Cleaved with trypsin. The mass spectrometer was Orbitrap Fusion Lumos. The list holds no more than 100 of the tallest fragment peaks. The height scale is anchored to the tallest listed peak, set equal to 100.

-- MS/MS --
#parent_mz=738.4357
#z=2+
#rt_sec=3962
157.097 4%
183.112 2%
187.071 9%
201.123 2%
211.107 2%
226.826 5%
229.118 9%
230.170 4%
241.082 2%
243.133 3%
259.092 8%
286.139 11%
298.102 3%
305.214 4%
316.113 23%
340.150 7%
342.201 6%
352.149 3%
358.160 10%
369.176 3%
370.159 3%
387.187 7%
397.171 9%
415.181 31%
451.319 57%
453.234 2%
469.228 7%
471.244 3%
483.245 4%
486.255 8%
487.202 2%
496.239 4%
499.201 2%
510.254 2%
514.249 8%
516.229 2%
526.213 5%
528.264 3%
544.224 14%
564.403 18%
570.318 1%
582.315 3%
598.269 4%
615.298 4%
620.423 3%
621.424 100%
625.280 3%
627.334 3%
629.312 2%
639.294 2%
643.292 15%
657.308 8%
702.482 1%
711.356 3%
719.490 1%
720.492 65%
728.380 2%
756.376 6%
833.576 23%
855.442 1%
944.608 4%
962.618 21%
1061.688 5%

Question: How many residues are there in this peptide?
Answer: 11 residues in total.

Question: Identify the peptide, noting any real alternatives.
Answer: VGEEVEIVGIK[+304.2071], 0.99

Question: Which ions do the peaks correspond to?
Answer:
- 451.319: y1
- 564.403: y2
- 621.424: y3
- 720.492: y4
- 833.576: y5
- 962.618: y6
- 1061.688: y7
- 157.097: b2
- 286.139: b3
- 415.181: b4
- 514.249: b5
- 643.292: b6
- 756.376: b7
- 855.442: b8
- 702.482: y4-H2O
- 944.608: y6-H2O
- 397.171: b4-H2O
- 496.239: b5-H2O
- 625.280: b6-H2O
- 387.187: a4
- 486.255: a5
- 615.298: a6
- 728.380: a7
- 187.071: int(GE)
- 201.123: int(EV-CO)
- 211.107: int(EV-H2O)
- 229.118: int(EV)
- 241.082: int(EE-H2O)
- 243.133: int(EI)
- 259.092: int(EE)
- 298.102: int(GEE-H2O)
- 316.113: int(GEE)
- 340.150: int(EEV-H2O)
- 342.201: int(VEI)
- 358.160: int(EEV)
- 471.244: int(EVEI)
- 487.202: int(EEVE)
- 305.214: whole tag

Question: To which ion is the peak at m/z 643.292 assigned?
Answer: m/z 643.292 represents b6, namely the first 6 residues (VGEEVE), charge 1+.

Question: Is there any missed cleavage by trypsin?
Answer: None present.

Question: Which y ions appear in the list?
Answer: y1, y2, y3, y4, y5, y6 and y7.

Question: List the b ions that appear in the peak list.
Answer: b2, b3, b4, b5, b6, b7 and b8.